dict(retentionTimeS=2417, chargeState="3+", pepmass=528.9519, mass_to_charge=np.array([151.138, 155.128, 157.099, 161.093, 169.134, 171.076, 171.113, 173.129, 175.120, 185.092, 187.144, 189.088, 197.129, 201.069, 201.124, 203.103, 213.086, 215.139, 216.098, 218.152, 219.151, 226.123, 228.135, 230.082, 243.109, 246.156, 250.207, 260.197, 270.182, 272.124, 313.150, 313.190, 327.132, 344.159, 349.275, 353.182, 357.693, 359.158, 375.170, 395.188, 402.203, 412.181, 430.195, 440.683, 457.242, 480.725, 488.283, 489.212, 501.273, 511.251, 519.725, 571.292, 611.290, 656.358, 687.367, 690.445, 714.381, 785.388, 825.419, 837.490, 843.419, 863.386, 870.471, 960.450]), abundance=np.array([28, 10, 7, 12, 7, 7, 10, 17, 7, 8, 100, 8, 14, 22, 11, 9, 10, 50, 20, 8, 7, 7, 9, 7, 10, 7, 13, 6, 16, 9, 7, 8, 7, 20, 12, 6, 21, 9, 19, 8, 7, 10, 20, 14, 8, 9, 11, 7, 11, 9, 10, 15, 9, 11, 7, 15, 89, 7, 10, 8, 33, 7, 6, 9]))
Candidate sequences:
- TNQLQYM[+15.9949]QNVVVK[+4.0251]	very likely, 90%
Modified residues: oxidation on M7 and a SILAC label on K13 | Molecular formula: C68H109[2H]4N19O22S | Calculated monoisotopic mass: 1583.8279 Da | Share of listed intensity explained: 14% | Cleavages seen: 8 of 12 | Source protein: Bromodomain-containing protein 3 (BRD3, Q15059) | Protein positions: 36-48 | Protein's organism: Homo sapiens | Neutral mass: 1583.834 Da
Peak annotations: y1 at 151.138, b2 at 216.098, b3 at 344.159, y6 at 690.445, y2 at 250.207, y3 at 349.275, b4 at 457.242, y7 at 837.490, b3-NH3 at 327.132

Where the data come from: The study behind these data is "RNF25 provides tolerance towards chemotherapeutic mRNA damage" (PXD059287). The sample was taken from Homo sapiens. Sample details: strain: HAP1; material: cells; dose: 5 µM; time: 4 hours; extract: diGly (ubiquitin remnant) peptide enrichment. For digestion, trypsin was used. Instrument: Q Exactive Plus, HCD.